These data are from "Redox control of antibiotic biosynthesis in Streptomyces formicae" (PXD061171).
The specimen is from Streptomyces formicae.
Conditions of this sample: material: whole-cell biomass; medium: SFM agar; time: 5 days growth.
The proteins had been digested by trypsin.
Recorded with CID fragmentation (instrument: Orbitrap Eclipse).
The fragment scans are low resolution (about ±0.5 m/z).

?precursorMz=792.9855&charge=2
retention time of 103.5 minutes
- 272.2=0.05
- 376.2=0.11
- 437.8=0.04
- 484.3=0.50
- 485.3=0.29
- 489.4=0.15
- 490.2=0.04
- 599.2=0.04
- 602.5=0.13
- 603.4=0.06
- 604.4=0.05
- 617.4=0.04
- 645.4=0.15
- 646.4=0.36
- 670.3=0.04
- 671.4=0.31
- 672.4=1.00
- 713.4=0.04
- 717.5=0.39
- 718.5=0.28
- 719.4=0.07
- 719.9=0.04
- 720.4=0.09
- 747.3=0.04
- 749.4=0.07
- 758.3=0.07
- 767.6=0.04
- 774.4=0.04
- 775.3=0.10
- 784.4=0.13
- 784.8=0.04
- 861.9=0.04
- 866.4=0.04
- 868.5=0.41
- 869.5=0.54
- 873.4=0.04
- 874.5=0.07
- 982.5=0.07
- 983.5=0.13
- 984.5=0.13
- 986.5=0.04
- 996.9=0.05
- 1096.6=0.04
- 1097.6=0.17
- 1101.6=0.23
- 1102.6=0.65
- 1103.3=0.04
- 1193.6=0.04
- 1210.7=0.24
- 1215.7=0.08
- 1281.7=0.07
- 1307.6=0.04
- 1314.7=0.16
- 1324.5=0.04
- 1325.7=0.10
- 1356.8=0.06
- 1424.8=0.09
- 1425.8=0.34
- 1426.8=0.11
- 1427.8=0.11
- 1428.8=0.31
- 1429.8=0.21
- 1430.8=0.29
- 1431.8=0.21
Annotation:
| m/z | ion |
|---|---|
| 272.2 | y2+ |
| 484.3 | y4+ |
| 599.2 | y5+ |
| 868.5 | y8+ |
| 983.5 | y9+ |
| 1096.6 | y10+ |
| 376.2 | b1+ |
| 489.4 | b2+ |
| 602.5 | b3+ |
| 717.5 | b4+ |
| 774.4 | b5+ |
| 873.4 | b6+ |
| 986.5 | b7+ |
| 1101.6 | b8+ |
| 490.2 | b2+ isotope |
| 603.4 | b3+ isotope |
Possible identities:
- [TMTpro]-ALLDGVIDLVPR, probability 99%
Modifications: a TMTpro tag on the N-terminus | Elemental formula: C66[13C]7H126N16[15N]2O20 | Bonds covered: 9 of 11 | Protein match: N-formylglutamate deformylase (KY5_5940, A0A291QHC8) | Location: 186-197 | Measured neutral mass: 1583.956 Da | Residues the ladder does not order: L9-V10, P11-R12